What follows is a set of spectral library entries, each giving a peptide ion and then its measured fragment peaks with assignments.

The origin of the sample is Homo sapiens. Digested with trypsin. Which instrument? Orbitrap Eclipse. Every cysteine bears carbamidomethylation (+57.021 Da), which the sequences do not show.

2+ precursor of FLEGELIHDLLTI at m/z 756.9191
99.434 6
120.080 40 Imm-F
132.101 7 y1
148.633 9
148.643 8
148.659 16
148.666 64
148.675 100
148.715 13
148.722 10
150.098 6
159.091 9
181.512 10
187.144 7
188.070 31
192.951 5
198.777 5
205.096 22
215.139 12 y2-H2O
233.144 15
233.164 52 a2
237.643 6
239.094 17
261.159 39 b2
276.134 12
299.062 8
314.324 6
368.705 7
390.199 7 b3
479.261 7 internal LIHD
527.770 7 b9^2
570.310 8
778.409 7
794.363 9
891.487 11
907.453 16
933.521 8
1020.529 23
1054.526 15 b9
1103.557 9
1122.557 7
1123.625 13 y10
1167.605 40 b10
1234.677 9 y11-H2O
1252.675 21 y11
1253.701 15
1280.688 29 b11
Match confidence: 99%

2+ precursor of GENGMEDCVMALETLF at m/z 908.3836
104.052 7 Imm-M
120.080 15 Imm-F
131.049 6
144.639 6
157.133 9
166.086 20 y1
181.508 100
187.070 9 b2
187.144 30 internal TL-CO
195.077 11
213.087 28
215.139 30 internal TL
243.133 12 internal LE
244.089 6
279.171 37 y2
298.177 7
308.158 8
309.381 6
326.171 40 internal LET-H2O
344.182 14 internal LET
396.151 9
397.207 13
413.178 14
415.217 10 internal ALET
472.149 7 b5-NH3
489.176 10 b5
496.680 7
528.248 11
562.197 9
568.068 6
597.719 20
690.303 10
716.212 8 b7-NH3
897.150 8
937.311 8
974.334 15 b9-H2O
992.343 35 b9
1063.402 7
1106.365 20 b10-NH3
1123.394 24 b10
1124.379 9
1159.395 10
1176.417 18 b11-H2O
1177.408 27 b11-NH3
1194.424 83 b11
1289.511 7 b12-H2O
1290.484 16 b12-NH3
1307.513 17 b12
1436.585 9
1519.585 21 b14-H2O
Match confidence: 99%